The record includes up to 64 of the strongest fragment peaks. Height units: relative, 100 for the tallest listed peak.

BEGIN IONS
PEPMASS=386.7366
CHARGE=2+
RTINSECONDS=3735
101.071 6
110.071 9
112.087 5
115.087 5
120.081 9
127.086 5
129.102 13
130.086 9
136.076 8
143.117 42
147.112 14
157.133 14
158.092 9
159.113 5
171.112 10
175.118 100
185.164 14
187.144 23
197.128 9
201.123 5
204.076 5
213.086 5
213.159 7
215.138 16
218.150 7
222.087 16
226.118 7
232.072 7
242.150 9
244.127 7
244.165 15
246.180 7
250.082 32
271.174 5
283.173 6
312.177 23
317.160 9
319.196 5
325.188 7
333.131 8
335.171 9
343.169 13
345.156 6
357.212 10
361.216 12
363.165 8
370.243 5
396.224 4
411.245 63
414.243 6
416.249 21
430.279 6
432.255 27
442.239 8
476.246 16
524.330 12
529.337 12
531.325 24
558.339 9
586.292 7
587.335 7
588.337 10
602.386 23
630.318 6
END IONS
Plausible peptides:
  AGLVASVR | 95%
Mods: none; Chemical formula: C33H61N11O10; Mass error: -2.1 ppm; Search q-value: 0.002; Source protein: HTH-type transcriptional regulator IscR (iscR, Q9KTY3); Position in protein: 52-59; Taxon: Vibrio cholerae; Precursor neutral mass: 771.459 Da; Order taken from the database: A1-L3, S6-V7
Peak labels: 101.071 [a2] | 112.087 [imm R-NH3] | 158.092 [y1-NH3] | 175.118 [y1] | 242.150 [b3] | 357.212 [int. VASV] | 361.216 [y3] | 414.243 [y4-H2O] | 432.255 [y4] | 531.325 [y5]

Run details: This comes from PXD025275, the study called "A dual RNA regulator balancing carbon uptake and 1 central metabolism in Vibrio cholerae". The sample was obtained from Vibrio cholerae O1 biovar El Tor str. N16961. Conditions of this sample: material: cell lysate immunoprecipitate; genotype: wild type with empty vector control; treatment: anti-FLAG pull-down; medium: LB; time: mid-log phase. Enzyme used for proteolysis: trypsin. Fragmentation by HCD; spectra measured on Q Exactive Plus.